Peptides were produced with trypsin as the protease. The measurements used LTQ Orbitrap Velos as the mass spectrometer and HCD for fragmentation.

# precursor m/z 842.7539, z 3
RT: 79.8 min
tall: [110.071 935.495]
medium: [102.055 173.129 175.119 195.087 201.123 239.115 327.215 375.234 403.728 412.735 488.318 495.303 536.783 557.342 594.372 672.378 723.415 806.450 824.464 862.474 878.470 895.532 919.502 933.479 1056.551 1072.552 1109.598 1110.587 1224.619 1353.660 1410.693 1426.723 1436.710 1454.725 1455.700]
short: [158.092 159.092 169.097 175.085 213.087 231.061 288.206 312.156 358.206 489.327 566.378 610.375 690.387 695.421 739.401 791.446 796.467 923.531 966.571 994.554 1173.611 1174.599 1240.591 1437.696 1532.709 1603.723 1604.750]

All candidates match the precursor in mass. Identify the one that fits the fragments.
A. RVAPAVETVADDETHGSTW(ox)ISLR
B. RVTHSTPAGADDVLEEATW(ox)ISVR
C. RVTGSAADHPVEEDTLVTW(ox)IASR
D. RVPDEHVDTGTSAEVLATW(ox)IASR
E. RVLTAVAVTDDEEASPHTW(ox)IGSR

A, that is, RVAPAVETVADDETHGSTW(ox)ISLR.

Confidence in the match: fairly high, 90%
Marked peaks: y1 (175.119), y2 (288.206), y3 (375.234), y4 (488.318), y5 (690.387), y6 (791.446), y7 (878.470), y8 (935.495), y9 (1072.552), y9++ (536.783), y10 (1173.611), y13 (1532.709), y14 (1603.723), b3 (327.215), b5 (495.303), b6 (594.372), b7 (723.415), b8 (824.464), b8++ (412.735), b9 (923.531), b10 (994.554), b11 (1109.598), b12 (1224.619), b13 (1353.660), b14 (1454.725), y1-NH3 (158.092), y3-NH3 (358.206), y5-H2O (672.378), b8-H2O (806.450), b8-H2O++ (403.728), b14-H2O (1436.710), b14-NH3 (1437.696), a6 (566.378), a7 (695.421), a8 (796.467), a9 (895.532), a10 (966.571), a14 (1426.723), AP internal (169.097), TV-CO internal (173.129), HG internal (195.087), TV internal (201.123), DD internal (231.061), TH internal (239.115), immonium E (102.055), immonium H (110.071), immonium W (159.092)